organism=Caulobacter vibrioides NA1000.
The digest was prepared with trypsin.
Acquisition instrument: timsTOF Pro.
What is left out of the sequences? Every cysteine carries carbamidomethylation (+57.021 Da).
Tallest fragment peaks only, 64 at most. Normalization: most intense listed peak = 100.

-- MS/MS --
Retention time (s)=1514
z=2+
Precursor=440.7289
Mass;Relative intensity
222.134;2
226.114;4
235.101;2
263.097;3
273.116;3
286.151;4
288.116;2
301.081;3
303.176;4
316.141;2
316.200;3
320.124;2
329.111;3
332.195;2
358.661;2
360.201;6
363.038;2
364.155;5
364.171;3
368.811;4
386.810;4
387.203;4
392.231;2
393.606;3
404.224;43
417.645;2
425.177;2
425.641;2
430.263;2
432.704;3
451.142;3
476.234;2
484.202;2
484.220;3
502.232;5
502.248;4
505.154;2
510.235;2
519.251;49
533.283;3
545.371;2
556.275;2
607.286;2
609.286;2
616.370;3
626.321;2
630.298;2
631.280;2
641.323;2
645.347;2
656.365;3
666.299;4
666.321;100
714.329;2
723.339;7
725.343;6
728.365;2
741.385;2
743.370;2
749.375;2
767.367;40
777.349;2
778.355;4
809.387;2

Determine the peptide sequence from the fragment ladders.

The neutral mass is 879.443 Da for the 2+ precursor at m/z 440.7289.

Series: y; read from: C-terminus; start: water plus a proton (19.018):
y ion 303.176: +284.158 = perhaps Q + R (order unknown)
y ion 404.224: +101.048 = T
y ion 519.251: +115.027 = D
y ion 666.321: +147.070 = F
y ion 767.367: +101.046 = T
Last y -> MH+ (whole peptide): 113.08 = L/I

So far the sequence reads LTFDT[gap 284.158], with masses in place of the unread parts. I and L are not distinguished.

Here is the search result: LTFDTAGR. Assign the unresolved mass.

Gap 284.158 -> AGR (284.160)
Its calculated mass is 879.445 Da, and the precursor gives 879.443.

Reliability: 0.99
Peak annotations: [(303.18, "y3"), (404.22, "y4"), (519.25, "y5"), (666.32, "y6"), (767.37, "y7"), (286.15, "y3-NH3"), (288.12, "internal DTA")]